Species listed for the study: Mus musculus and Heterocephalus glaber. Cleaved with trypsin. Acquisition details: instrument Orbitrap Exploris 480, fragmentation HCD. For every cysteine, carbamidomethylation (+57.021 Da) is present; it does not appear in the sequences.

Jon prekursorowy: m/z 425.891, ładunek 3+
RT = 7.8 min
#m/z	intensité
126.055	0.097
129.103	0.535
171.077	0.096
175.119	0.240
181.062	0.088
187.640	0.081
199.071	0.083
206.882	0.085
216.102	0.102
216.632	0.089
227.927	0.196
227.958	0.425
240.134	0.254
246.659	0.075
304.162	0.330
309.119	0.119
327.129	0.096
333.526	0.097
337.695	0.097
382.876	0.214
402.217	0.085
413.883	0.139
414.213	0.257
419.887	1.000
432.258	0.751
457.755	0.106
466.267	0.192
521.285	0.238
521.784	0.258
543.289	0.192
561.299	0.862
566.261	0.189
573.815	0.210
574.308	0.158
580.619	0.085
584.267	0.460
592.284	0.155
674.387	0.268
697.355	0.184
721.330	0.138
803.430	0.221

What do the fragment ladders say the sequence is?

With m/z 425.891 and charge 3+, the precursor has a neutral mass of 1274.651 Da.

Here is the y series, read from the C-terminus and starting from water plus a proton (19.018):
y1 175.119: +156.101 = R
y2 304.162: +129.043 = E
y3 432.258: +128.096 = K
y4 561.299: +129.041 = E
y5 674.387: +113.088 = L/I
y6 803.430: +129.043 = E
Beyond the last y ion, up to the whole peptide (MH+): 472.23 = a gap, left open

These singly charged ions give only part of the sequence: [gap 472.23]ELEKER. Mass does not tell L from I, so L stands for either.

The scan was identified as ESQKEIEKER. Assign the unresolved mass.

Gap 472.23 -> ESQK (472.228)
Total: 1274.647 Da calculated, 1274.651 Da from the precursor.

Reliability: 99%
Explained peaks: y1 (175.119); b2-H2O (199.071); y3(2+) (216.632); y2 (304.162); b3-H2O (327.129); y5(2+) (337.695); y9(3+) (382.876); y6(2+) (402.217); prec-H2O(3+) (419.887); y3 (432.258); y7-NH3(2+) (457.755); y7(2+) (466.267); y8-H2O(2+) (521.285); y8-NH3(2+) (521.784); y4-H2O (543.289); y4 (561.299); y9(2+) (573.815); b5-H2O (584.267); y5 (674.387); b6-H2O (697.355); y6 (803.430)